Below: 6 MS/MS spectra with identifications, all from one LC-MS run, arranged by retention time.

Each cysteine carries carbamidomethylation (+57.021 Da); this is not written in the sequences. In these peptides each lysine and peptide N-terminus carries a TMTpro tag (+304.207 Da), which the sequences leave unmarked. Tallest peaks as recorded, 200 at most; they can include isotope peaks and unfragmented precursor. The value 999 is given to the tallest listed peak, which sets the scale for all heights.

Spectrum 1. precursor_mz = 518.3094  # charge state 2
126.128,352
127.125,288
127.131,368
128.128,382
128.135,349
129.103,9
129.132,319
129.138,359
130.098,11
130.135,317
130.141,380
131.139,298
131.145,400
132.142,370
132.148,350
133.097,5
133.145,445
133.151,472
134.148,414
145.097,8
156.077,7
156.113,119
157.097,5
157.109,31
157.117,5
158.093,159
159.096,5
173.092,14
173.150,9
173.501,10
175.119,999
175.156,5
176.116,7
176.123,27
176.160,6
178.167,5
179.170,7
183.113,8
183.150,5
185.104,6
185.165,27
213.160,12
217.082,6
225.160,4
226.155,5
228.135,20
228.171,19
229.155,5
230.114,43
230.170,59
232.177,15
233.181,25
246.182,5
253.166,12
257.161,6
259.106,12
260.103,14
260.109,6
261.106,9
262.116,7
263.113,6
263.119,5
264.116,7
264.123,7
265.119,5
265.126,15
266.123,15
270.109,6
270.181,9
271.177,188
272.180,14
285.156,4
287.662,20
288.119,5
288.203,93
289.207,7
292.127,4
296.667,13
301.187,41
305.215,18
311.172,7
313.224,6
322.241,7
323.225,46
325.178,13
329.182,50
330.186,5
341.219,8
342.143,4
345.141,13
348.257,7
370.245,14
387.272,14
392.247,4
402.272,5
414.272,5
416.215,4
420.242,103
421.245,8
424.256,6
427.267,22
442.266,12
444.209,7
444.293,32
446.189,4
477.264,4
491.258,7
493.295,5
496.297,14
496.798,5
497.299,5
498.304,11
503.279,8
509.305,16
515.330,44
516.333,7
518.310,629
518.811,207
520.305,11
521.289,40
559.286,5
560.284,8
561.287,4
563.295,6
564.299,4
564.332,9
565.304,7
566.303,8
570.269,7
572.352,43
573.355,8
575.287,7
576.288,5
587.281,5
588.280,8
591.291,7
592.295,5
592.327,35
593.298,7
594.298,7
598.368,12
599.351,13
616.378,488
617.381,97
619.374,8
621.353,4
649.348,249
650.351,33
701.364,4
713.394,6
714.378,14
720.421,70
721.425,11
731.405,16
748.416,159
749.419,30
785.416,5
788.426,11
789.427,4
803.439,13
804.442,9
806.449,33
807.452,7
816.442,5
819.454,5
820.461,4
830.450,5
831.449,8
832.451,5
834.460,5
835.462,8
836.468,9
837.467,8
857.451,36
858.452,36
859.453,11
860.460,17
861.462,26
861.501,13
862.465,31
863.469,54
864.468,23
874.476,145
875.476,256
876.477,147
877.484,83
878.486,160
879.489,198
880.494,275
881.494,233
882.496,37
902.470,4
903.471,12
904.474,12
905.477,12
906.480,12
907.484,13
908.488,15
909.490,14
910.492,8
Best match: DTAGVIR - confident, 99%
Elemental formula: C38[13C]7H79N11[15N]2O14 | Matched intensity: 77% | Measured neutral mass: 1034.604 Da
Annotated peaks: 175.119 [y(1)] | 288.203 [y(2)] | 387.272 [y(3)] | 444.293 [y(4)] | 515.330 [y(5)] | 616.378 [y(6)] | 420.242 [b(1)] | 521.289 [b(2)] | 592.327 [b(3)] | 649.348 [b(4)] | 748.416 [b(5)] | 861.501 [b(6)] | 157.109 [y(1)-H2O] | 158.093 [y(1)-NH3] | 271.177 [y(2)-NH3] | 370.245 [y(3)-NH3] | 427.267 [y(4)-NH3] | 498.304 [y(5)-NH3] | 598.368 [y(6)-H2O] | 599.351 [y(6)-NH3] | 503.279 [b(2)-H2O] | 392.247 [a(1)] | 493.295 [a(2)] | 564.332 [a(3)] | 621.353 [a(4)] | 720.421 [a(5)] | 509.305 [precursor-H2O^2] | 518.310 [precursor^2] | 129.103 [GV-CO internal] | 145.097 [TA-CO internal] | 157.097 [GV internal] | 173.092 [TA internal] | 185.165 [VI-CO internal] | 213.160 [VI internal] | 228.135 [AGV internal] | 230.114 [TAG internal] | 270.181 [GVI internal] | 329.182 [TAGV internal] | 341.219 [AGVI internal] | 305.215 [intact tag] | 126.128 [reporter ion] | 127.125 [reporter ion] | 127.131 [reporter ion] | 128.128 [reporter ion] | 128.135 [reporter ion] | 129.132 [reporter ion] | 129.138 [reporter ion] | 130.135 [reporter ion] | 130.141 [reporter ion] | 131.139 [reporter ion] | 131.145 [reporter ion] | 132.142 [reporter ion] | 132.148 [reporter ion] | 133.145 [reporter ion] | 133.151 [reporter ion] | 134.148 [reporter ion] | 159.096 [y(1)-NH3 iso1] | 176.123 [y(1) iso1] | 272.180 [y(2)-NH3 iso1] | 289.207 [y(2) iso1] | 330.186 [TAGV internal iso1] | 421.245 [b(1) iso1] | 516.333 [y(5) iso1] | 518.811 [precursor^2 iso1] | 617.381 [y(6) iso1] | 650.351 [b(4) iso1] | 721.425 [a(5) iso1] | 749.419 [b(5) iso1]

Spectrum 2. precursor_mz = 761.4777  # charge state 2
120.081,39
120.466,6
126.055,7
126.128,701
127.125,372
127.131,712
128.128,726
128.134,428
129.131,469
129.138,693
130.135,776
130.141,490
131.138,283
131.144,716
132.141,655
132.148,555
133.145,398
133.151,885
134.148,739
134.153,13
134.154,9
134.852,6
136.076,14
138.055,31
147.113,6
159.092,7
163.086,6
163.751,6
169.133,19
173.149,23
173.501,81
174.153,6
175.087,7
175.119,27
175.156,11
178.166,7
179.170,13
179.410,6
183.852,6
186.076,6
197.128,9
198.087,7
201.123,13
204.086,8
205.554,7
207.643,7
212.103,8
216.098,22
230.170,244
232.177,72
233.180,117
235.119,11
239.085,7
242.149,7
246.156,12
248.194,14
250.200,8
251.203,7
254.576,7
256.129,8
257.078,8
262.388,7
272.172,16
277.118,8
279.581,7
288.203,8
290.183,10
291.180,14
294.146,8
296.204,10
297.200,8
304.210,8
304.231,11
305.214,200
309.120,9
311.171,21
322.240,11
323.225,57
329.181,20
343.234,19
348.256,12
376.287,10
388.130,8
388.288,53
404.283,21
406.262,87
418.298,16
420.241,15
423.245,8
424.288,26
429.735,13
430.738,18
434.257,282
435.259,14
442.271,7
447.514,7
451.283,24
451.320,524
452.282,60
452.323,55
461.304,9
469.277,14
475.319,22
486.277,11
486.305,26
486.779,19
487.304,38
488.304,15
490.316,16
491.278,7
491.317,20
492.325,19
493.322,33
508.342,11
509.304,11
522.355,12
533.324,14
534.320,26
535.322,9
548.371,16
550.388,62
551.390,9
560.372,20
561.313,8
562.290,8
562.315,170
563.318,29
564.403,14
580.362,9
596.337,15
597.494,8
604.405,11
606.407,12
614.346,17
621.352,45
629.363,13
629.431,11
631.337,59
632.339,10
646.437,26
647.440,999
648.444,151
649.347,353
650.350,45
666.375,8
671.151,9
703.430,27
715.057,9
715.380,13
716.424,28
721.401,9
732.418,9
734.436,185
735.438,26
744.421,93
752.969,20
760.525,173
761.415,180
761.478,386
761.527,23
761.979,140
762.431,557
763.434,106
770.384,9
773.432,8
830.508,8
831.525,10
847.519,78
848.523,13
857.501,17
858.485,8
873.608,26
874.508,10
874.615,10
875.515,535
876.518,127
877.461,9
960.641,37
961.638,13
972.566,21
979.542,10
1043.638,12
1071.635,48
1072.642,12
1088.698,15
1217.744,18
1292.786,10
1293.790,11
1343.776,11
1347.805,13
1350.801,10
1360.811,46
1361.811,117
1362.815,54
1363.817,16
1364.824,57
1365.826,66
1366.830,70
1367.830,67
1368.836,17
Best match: EQSLLPVK - confident, 99%
Elemental formula: C57[13C]14H122N12[15N]4O19 | Matched intensity: 79% | Measured neutral mass: 1520.941 Da
Annotated peaks: 451.320 [y(1)] | 550.388 [y(2)] | 647.440 [y(3)] | 873.608 [y(5)] | 960.641 [y(6)] | 1088.698 [y(7)] | 434.257 [b(1)] | 562.315 [b(2)] | 649.347 [b(3)] | 875.515 [b(5)] | 972.566 [b(6)] | 1071.635 [b(7)] | 629.431 [y(3)-H2O] | 631.337 [b(3)-H2O] | 744.421 [b(4)-H2O] | 857.501 [b(5)-H2O] | 858.485 [b(5)-NH3] | 406.262 [a(1)] | 534.320 [a(2)] | 621.352 [a(3)] | 847.519 [a(5)] | 1043.638 [a(7)] | 752.969 [precursor-NH3^2] | 761.478 [precursor^2] | 169.133 [PV-CO internal] | 197.128 [PV internal] | 198.087 [QS-H2O internal] | 201.123 [SL internal] | 216.098 [QS internal] | 311.171 [QSL-H2O internal] | 329.181 [QSL internal] | 305.214 [intact tag] | 126.128 [reporter ion] | 127.125 [reporter ion] | 127.131 [reporter ion] | 128.128 [reporter ion] | 128.134 [reporter ion] | 129.131 [reporter ion] | 129.138 [reporter ion] | 130.135 [reporter ion] | 130.141 [reporter ion] | 131.138 [reporter ion] | 131.144 [reporter ion] | 132.141 [reporter ion] | 132.148 [reporter ion] | 133.145 [reporter ion] | 133.151 [reporter ion] | 134.148 [reporter ion] | 134.153 [reporter ion] | 134.154 [reporter ion] | 435.259 [b(1) iso1] | 452.323 [y(1) iso1] | 535.322 [a(2) iso1] | 551.390 [y(2) iso1] | 563.318 [b(2) iso1] | 632.339 [b(3)-H2O iso1] | 648.444 [y(3) iso1] | 650.350 [b(3) iso1] | 761.979 [precursor^2 iso1] | 848.523 [a(5) iso1] | 874.615 [y(5) iso1] | 876.518 [b(5) iso1] | 961.638 [y(6) iso1] | 1072.642 [b(7) iso1]

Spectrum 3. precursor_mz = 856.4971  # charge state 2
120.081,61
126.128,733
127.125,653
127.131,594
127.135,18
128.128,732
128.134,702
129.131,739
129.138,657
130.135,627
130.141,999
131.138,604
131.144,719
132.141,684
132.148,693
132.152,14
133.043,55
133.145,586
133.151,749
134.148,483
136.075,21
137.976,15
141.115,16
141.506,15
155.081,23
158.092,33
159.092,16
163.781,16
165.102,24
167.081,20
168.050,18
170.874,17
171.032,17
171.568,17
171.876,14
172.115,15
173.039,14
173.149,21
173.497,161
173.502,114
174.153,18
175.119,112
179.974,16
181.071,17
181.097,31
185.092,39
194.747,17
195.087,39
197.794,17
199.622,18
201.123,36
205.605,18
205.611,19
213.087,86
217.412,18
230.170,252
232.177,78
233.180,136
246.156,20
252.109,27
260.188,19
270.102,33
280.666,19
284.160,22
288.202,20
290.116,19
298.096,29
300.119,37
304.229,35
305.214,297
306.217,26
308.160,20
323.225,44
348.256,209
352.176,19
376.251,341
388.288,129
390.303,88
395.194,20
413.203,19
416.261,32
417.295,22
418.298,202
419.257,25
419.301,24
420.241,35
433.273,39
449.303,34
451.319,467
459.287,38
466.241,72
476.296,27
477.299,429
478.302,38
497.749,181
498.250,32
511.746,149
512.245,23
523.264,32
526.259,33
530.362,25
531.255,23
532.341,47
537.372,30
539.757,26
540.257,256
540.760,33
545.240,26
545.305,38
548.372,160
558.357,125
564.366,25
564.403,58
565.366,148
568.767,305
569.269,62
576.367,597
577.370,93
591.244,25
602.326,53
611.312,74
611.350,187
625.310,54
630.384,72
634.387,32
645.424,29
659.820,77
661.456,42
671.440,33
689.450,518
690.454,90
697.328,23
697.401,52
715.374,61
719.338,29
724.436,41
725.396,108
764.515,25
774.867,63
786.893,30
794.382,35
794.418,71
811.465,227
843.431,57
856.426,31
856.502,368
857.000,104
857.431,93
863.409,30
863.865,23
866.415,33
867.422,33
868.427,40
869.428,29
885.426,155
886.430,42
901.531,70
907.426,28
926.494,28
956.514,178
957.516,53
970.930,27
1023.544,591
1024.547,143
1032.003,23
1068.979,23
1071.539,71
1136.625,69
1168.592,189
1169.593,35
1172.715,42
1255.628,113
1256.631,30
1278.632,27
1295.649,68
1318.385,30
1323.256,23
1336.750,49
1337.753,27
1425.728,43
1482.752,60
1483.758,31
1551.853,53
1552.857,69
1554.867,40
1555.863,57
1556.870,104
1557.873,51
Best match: ATVIPDSLCK - confident, 99%
Elemental formula: C63[13C]14H132N14[15N]4O22S | Matched intensity: 70% | Measured neutral mass: 1710.980 Da
Annotated peaks: 451.319 [y(1)] | 611.350 [y(2)] | 724.436 [y(3)] | 811.465 [y(4)] | 926.494 [y(5)] | 1023.544 [y(6)] | 1136.625 [y(7)] | 1336.750 [y(9)] | 376.251 [b(1)] | 477.299 [b(2)] | 576.367 [b(3)] | 689.450 [b(4)] | 901.531 [b(6)] | 459.287 [b(2)-H2O] | 558.357 [b(3)-H2O] | 671.440 [b(4)-H2O] | 348.256 [a(1)] | 449.303 [a(2)] | 548.372 [a(3)] | 661.456 [a(4)] | 856.502 [precursor^2] | 185.092 [PD-CO internal] | 201.123 [TV internal] | 213.087 [PD internal] | 300.119 [PDS internal] | 413.203 [IPDS internal] | 133.043 [immonium C(cam)] | 305.214 [intact tag] | 126.128 [reporter ion] | 127.125 [reporter ion] | 127.131 [reporter ion] | 127.135 [reporter ion] | 128.128 [reporter ion] | 128.134 [reporter ion] | 129.131 [reporter ion] | 129.138 [reporter ion] | 130.135 [reporter ion] | 130.141 [reporter ion] | 131.138 [reporter ion] | 131.144 [reporter ion] | 132.141 [reporter ion] | 132.148 [reporter ion] | 132.152 [reporter ion] | 133.145 [reporter ion] | 133.151 [reporter ion] | 134.148 [reporter ion] | 306.217 [intact tag iso1] | 478.302 [b(2) iso1] | 577.370 [b(3) iso1] | 690.454 [b(4) iso1] | 857.000 [precursor^2 iso1] | 1024.547 [y(6) iso1] | 1337.753 [y(9) iso1]

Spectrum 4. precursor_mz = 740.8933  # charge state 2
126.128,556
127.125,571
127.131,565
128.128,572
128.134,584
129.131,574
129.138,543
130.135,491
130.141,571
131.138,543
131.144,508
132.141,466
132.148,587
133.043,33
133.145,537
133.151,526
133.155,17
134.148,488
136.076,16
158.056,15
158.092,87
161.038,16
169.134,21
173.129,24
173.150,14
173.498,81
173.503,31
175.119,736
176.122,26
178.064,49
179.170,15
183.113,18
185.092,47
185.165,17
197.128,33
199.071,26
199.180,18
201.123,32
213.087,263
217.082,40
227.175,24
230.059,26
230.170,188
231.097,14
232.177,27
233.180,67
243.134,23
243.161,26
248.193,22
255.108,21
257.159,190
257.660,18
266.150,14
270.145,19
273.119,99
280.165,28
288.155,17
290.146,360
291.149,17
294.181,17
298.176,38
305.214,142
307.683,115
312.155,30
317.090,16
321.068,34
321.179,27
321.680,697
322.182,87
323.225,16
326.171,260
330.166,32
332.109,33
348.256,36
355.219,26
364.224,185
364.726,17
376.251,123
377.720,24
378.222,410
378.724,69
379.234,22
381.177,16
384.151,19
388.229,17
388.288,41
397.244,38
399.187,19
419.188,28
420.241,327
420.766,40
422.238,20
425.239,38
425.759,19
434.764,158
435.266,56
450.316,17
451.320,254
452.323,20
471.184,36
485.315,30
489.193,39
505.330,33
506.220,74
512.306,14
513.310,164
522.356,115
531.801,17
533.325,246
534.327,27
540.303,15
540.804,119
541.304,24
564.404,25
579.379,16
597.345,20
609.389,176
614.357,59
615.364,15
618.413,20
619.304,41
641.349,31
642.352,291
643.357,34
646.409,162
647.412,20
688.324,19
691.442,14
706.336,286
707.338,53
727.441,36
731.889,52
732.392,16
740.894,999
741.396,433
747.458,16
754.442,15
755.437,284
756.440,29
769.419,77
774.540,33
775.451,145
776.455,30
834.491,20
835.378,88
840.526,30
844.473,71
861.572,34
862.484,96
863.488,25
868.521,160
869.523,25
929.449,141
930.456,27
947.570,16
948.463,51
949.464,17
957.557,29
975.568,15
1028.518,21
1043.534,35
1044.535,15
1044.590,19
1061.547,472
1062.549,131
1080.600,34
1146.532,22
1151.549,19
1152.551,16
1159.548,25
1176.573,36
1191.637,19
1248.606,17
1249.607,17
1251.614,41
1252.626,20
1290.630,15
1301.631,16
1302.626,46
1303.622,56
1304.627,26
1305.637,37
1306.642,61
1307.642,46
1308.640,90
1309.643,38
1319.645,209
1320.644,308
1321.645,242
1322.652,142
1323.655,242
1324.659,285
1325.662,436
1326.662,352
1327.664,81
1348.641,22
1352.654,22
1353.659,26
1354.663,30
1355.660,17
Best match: DLIESLSEDR - confident, 99%
Elemental formula: C56[13C]7H106N14[15N]2O24 | Matched intensity: 60% | Measured neutral mass: 1479.772 Da
Annotated peaks: 175.119 [y(1)] | 290.146 [y(2)] | 419.188 [y(3)] | 506.220 [y(4)] | 619.304 [y(5)] | 706.336 [y(6)] | 835.378 [y(7)] | 948.463 [y(8)] | 1061.547 [y(9)] | 420.241 [b(1)] | 533.325 [b(2)] | 646.409 [b(3)] | 775.451 [b(4)] | 862.484 [b(5)] | 975.568 [b(6)] | 1191.637 [b(8)] | 158.092 [y(1)-NH3] | 273.119 [y(2)-NH3] | 489.193 [y(4)-NH3] | 688.324 [y(6)-H2O] | 1043.534 [y(9)-H2O] | 844.473 [b(5)-H2O] | 957.557 [b(6)-H2O] | 1044.590 [b(7)-H2O] | 505.330 [a(2)] | 618.413 [a(3)] | 747.458 [a(4)] | 834.491 [a(5)] | 947.570 [a(6)] | 731.889 [precursor-H2O^2] | 740.894 [precursor^2] | 270.145 [SLS-H2O internal] | 288.155 [SLS internal] | 312.155 [IES-H2O internal] | 330.166 [IES internal] | 332.109 [SED internal] | 305.214 [intact tag] | 126.128 [reporter ion] | 127.125 [reporter ion] | 127.131 [reporter ion] | 128.128 [reporter ion] | 128.134 [reporter ion] | 129.131 [reporter ion] | 129.138 [reporter ion] | 130.135 [reporter ion] | 130.141 [reporter ion] | 131.138 [reporter ion] | 131.144 [reporter ion] | 132.141 [reporter ion] | 132.148 [reporter ion] | 133.145 [reporter ion] | 133.151 [reporter ion] | 133.155 [reporter ion] | 134.148 [reporter ion] | 176.122 [y(1) iso1] | 291.149 [y(2) iso1] | 534.327 [b(2) iso1] | 647.412 [b(3) iso1] | 707.338 [y(6) iso1] | 732.392 [precursor-H2O^2 iso1] | 741.396 [precursor^2 iso1] | 776.455 [b(4) iso1] | 863.488 [b(5) iso1] | 949.464 [y(8) iso1] | 1044.535 [y(9)-H2O iso1] | 1062.549 [y(9) iso1]

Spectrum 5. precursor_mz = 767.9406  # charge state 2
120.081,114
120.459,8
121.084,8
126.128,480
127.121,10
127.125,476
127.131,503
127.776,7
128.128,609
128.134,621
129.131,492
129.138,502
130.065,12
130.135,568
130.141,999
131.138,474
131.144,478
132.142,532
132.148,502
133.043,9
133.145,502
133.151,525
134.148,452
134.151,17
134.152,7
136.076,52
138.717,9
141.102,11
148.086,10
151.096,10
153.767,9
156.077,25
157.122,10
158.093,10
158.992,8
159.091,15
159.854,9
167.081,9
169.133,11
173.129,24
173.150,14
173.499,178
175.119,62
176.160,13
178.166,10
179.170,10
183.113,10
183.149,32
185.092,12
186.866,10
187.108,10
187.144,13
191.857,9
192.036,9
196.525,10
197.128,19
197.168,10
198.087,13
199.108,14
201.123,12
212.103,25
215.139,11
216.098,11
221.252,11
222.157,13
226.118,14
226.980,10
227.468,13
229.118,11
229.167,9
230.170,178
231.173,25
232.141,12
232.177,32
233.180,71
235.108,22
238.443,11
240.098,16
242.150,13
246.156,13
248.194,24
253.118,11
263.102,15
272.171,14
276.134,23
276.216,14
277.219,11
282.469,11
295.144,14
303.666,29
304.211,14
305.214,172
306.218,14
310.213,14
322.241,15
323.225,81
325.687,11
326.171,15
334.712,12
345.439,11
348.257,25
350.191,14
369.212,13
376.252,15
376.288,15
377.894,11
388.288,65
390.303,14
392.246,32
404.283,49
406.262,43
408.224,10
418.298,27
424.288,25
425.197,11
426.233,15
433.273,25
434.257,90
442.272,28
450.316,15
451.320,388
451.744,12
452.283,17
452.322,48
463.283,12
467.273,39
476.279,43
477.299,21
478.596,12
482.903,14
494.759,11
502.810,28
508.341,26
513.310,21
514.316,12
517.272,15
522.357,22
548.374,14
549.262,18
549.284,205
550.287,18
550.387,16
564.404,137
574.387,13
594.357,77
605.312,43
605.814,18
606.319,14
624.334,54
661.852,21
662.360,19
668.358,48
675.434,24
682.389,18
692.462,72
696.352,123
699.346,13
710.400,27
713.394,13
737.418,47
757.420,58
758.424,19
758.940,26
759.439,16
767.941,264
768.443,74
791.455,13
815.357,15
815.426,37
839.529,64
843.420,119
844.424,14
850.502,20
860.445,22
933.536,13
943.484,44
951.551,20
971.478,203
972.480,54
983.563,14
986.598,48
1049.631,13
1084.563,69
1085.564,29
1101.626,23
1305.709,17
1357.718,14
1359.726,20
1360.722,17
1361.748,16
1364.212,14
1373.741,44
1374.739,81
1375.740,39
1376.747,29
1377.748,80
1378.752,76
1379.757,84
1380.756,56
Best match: EDFFQIK - confident, 99%
Elemental formula: C60[13C]14H113N11[15N]4O19 | Matched intensity: 76% | Measured neutral mass: 1533.867 Da
Annotated peaks: 451.320 [y(1)] | 564.404 [y(2)] | 692.462 [y(3)] | 839.529 [y(4)] | 986.598 [y(5)] | 1101.626 [y(6)] | 434.257 [b(1)] | 549.284 [b(2)] | 696.352 [b(3)] | 843.420 [b(4)] | 971.478 [b(5)] | 1084.563 [b(6)] | 675.434 [y(3)-NH3] | 406.262 [a(1)] | 668.358 [a(3)] | 815.426 [a(4)] | 943.484 [a(5)] | 758.940 [precursor-H2O^2] | 767.941 [precursor^2] | 120.081 [immonium F] | 305.214 [intact tag] | 126.128 [reporter ion] | 127.121 [reporter ion] | 127.125 [reporter ion] | 127.131 [reporter ion] | 128.128 [reporter ion] | 128.134 [reporter ion] | 129.131 [reporter ion] | 129.138 [reporter ion] | 130.135 [reporter ion] | 130.141 [reporter ion] | 131.138 [reporter ion] | 131.144 [reporter ion] | 132.142 [reporter ion] | 132.148 [reporter ion] | 133.145 [reporter ion] | 133.151 [reporter ion] | 134.148 [reporter ion] | 134.151 [reporter ion] | 134.152 [reporter ion] | 121.084 [immonium F iso1] | 306.218 [intact tag iso1] | 452.322 [y(1) iso1] | 550.287 [b(2) iso1] | 759.439 [precursor-H2O^2 iso1] | 768.443 [precursor^2 iso1] | 844.424 [b(4) iso1] | 972.480 [b(5) iso1] | 1085.564 [b(6) iso1]

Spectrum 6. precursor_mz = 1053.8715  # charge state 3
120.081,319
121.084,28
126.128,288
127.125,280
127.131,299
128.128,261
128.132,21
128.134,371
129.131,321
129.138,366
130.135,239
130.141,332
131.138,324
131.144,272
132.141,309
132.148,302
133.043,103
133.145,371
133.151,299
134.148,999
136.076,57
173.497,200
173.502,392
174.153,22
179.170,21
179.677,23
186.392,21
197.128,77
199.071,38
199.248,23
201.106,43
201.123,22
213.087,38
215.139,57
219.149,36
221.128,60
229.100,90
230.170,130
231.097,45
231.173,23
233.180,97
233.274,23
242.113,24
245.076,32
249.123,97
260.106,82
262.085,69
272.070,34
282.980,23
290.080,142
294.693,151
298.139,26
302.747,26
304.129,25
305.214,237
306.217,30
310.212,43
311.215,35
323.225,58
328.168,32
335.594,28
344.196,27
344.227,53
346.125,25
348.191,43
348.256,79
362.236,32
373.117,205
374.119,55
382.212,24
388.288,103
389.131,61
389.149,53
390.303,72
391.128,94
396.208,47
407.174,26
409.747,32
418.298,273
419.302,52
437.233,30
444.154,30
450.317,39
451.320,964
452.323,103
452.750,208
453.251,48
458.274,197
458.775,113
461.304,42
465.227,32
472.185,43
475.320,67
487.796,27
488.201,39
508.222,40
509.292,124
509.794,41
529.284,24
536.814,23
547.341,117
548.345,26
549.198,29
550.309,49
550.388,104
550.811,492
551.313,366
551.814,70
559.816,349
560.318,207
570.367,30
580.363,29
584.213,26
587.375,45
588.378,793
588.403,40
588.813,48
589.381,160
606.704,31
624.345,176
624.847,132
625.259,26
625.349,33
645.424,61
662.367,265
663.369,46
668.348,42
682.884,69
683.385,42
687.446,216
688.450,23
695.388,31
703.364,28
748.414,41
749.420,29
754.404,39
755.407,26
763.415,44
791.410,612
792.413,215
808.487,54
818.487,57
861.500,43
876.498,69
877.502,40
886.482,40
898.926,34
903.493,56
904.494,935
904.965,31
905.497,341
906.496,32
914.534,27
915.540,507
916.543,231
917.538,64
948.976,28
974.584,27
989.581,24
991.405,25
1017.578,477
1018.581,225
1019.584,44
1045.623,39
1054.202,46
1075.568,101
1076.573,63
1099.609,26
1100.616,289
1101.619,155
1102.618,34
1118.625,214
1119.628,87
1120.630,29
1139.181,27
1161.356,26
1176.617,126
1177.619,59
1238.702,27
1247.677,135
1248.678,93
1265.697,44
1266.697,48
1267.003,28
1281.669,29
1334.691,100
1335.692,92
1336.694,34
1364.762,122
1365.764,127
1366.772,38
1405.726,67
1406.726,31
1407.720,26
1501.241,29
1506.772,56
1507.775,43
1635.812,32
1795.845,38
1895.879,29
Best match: IEDELITFVCETASATCPMVHK - confident, 99%
Elemental formula: C125[13C]14H225N29[15N]4O43S3 | Matched intensity: 75% | Measured neutral mass: 3158.593 Da
Annotated peaks: 451.320 [y(1)] | 588.378 [y(2)] | 294.693 [y(2)^2] | 687.446 [y(3)] | 344.227 [y(3)^2] | 818.487 [y(4)] | 409.747 [y(4)^2] | 915.540 [y(5)] | 458.274 [y(5)^2] | 1075.568 [y(6)] | 1176.617 [y(7)] | 588.813 [y(7)^2] | 1334.691 [y(9)] | 1405.726 [y(10)] | 703.364 [y(10)^2] | 1506.772 [y(11)] | 1635.812 [y(12)] | 1795.845 [y(13)] | 418.298 [b(1)] | 547.341 [b(2)] | 662.367 [b(3)] | 791.410 [b(4)] | 904.494 [b(5)] | 1017.578 [b(6)] | 1118.625 [b(7)] | 1265.697 [b(8)] | 1364.762 [b(9)] | 570.367 [y(2)-H2O] | 886.482 [b(5)-H2O] | 1100.616 [b(7)-H2O] | 390.303 [a(1)] | 763.415 [a(4)] | 876.498 [a(5)] | 989.581 [a(6)] | 197.128 [IT-H2O internal] | 201.106 [PM-CO internal] | 213.087 [ET-H2O internal] | 215.139 [IT internal] | 221.128 [TF-CO internal] | 229.100 [PM internal] | 231.097 [ET internal] | 245.076 [ED internal] | 249.123 [TF internal] | 260.106 [VC internal] | 262.085 [TC internal] | 272.070 [CE-H2O internal] | 290.080 [CE internal] | 328.168 [PMV internal] | 348.191 [TFV internal] | 373.117 [CET-H2O internal] | 374.119 [EDE internal] | 389.131 [CPM internal] | 389.149 [VCE internal] | 391.128 [CET internal] | 407.174 [FVC internal] | 465.227 [PMVH internal] | 488.201 [CPMV internal] | 508.222 [TFVC internal] | 120.081 [immonium F] | 133.043 [immonium C(cam)] | 305.214 [intact tag] | 126.128 [reporter ion] | 127.125 [reporter ion] | 127.131 [reporter ion] | 128.128 [reporter ion] | 128.132 [reporter ion] | 128.134 [reporter ion] | 129.131 [reporter ion] | 129.138 [reporter ion] | 130.135 [reporter ion] | 130.141 [reporter ion] | 131.138 [reporter ion] | 131.144 [reporter ion] | 132.141 [reporter ion] | 132.148 [reporter ion] | 133.145 [reporter ion] | 133.151 [reporter ion] | 134.148 [reporter ion] | 121.084 [immonium F iso1] | 306.217 [intact tag iso1] | 419.302 [b(1) iso1] | 452.323 [y(1) iso1] | 458.775 [y(5)^2 iso1] | 548.345 [b(2) iso1] | 589.381 [y(2) iso1] | 663.369 [b(3) iso1] | 688.450 [y(3) iso1] | 792.413 [b(4) iso1] | 877.502 [a(5) iso1] | 905.497 [b(5) iso1] | 906.496 [b(5) iso2] | 916.543 [y(5) iso1] | 1018.581 [b(6) iso1] | 1019.584 [b(6) iso2] | 1076.573 [y(6) iso1] | 1101.619 [b(7)-H2O iso1] | 1102.618 [b(7)-H2O iso2] | 1119.628 [b(7) iso1] | 1120.630 [b(7) iso2] | 1177.619 [y(7) iso1] | 1266.697 [b(8) iso1] | 1335.692 [y(9) iso1] | 1336.694 [y(9) iso2] | 1365.764 [b(9) iso1] | 1366.772 [b(9) iso2] | 1406.726 [y(10) iso1] | 1407.720 [y(10) iso2] | 1507.775 [y(11) iso1]

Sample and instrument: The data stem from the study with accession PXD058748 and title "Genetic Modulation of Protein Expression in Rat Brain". The sample material stems from Rattus norvegicus. Brain proteomes of two parental rat strains and 29 HXB/BXH recombinant inbred strains were profiled by TMT-based proteomics to map genetic regulation of protein expression. Runs are fractions of pooled TMT-labelled samples, so individual strains are mixed within each run. Conditions of this sample: material: whole brain. The proteins underwent trypsin digestion. Mass spectrometer: Orbitrap Fusion. Fragmentation method: HCD.